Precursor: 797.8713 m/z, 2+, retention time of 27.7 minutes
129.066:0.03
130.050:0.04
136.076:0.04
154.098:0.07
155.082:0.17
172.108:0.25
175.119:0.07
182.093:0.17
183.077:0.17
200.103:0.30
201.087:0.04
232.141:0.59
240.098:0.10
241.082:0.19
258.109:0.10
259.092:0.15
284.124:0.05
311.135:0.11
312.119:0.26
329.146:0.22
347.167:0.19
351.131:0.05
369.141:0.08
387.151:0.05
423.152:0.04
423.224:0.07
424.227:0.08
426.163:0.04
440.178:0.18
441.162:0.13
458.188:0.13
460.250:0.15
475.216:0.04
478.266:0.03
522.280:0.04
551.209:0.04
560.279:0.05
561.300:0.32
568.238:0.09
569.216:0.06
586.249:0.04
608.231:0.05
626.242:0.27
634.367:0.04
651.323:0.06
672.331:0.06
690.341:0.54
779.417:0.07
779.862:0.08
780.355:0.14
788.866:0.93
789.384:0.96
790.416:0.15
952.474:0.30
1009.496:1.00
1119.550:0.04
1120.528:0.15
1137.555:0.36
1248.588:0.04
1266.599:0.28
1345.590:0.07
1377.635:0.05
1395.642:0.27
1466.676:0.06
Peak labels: 1009.496 [y9], 788.866 [prec-H2O^2], 232.141 [y2], 690.341 [y6], 1137.555 [y10], 561.300 [y5], 952.474 [y8], 200.103 [b2], 1266.599 [y11], 1395.642 [y12], 626.242 [b6-NH3], 312.119 [b3-NH3], 172.108 [a2], 329.146 [b3], 241.082 [EE-H2O internal], 347.167 [y3], 440.178 [b4-H2O], 183.077 [b2-NH3], 182.093 [b2-H2O], 259.092 [EE internal], 1120.528 [y10-NH3], 460.250 [y4], 441.162 [b4-NH3], 458.188 [b4], 311.135 [b3-H2O], 240.098 [EQ-H2O internal], 258.109 [EQ internal], 568.238 [b5-H2O], 369.141 [EEQ-H2O internal], 175.119 [y1], 1345.590 [b12-H2O], 569.216 [b5-NH3], 672.331 [y6-H2O], 1466.676 [y13], 560.279 [y10-H2O^2], 1377.635 [y12-H2O], 387.151 [EEQ internal], 136.076 [immonium Y], 201.087 [AE internal], 586.249 [b5], 1119.550 [y10-H2O]
Likeliest peptide: QAEEQGYVETLDGR
Chance of being right: 99%
Chemical formula: C66H103N19O27; Source protein: DNA polymerase I (polA, A0A6L9JLA7); Taxon: Photorhabdus laumondii; Neutral mass: 1593.728 Da

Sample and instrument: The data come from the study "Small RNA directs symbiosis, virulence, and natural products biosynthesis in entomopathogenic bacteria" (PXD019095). organism=Photorhabdus laumondii. The proteins were cleaved with trypsin. Mass spectrometer used: Q Exactive.